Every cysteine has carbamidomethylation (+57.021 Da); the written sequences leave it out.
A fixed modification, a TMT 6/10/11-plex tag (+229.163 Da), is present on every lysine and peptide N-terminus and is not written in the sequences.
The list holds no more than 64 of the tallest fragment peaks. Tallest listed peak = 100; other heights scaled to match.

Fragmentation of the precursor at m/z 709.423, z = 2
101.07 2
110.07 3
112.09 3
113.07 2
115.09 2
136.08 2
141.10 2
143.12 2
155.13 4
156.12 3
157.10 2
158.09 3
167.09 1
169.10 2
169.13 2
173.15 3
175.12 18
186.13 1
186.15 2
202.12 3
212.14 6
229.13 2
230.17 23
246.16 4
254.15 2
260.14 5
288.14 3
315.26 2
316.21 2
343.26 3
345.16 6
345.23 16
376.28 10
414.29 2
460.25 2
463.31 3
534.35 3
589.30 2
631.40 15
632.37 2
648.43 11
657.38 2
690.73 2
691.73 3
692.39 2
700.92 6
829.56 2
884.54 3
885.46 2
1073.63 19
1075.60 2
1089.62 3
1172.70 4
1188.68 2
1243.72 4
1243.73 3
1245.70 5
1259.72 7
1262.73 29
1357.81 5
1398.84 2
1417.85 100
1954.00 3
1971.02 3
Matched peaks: 175.12: y1 +R; 246.16: y2 +A; 345.23: y3 +V; 460.25: y4 +D; 589.30: y5 +E; 1075.60: y7 +KQ(deam); 343.26: b1 +L; 829.56: b3 +KQ(deam); 1073.63: b5 +ED; 1172.70: b6 +V; 1243.73: b7 +A; 158.09: y1-NH3; 229.13: y2-NH3; 315.26: a1; 700.92: precursor-NH3 2+; 1417.85: precursor; 112.09: immonium R-NH3; 230.17: tag ion
Top hit: LKQ(deam)EDVAR (prob. 99%)
Mods: deamidation on Q3; Molecular formula: C56[13C]8H110N14[15N]2O19; Backbone bonds with an ion: 6 of 7; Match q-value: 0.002; Source protein: Helix-turn-helix XRE-family like protein (H16_B1672, Q0K0L7); Residues: 26-33; Species: Cupriavidus necator; Precursor neutral mass: 1416.831 Da

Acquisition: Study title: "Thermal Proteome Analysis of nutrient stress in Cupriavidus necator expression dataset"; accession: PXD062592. Biological source: Cupriavidus necator H16. Recorded for this sample: strain: H16; material: cells. Enzymatic digestion was performed using trypsin. Data acquired on Q Exactive. The software merged each recognised isotope cluster into one peak at charge 1.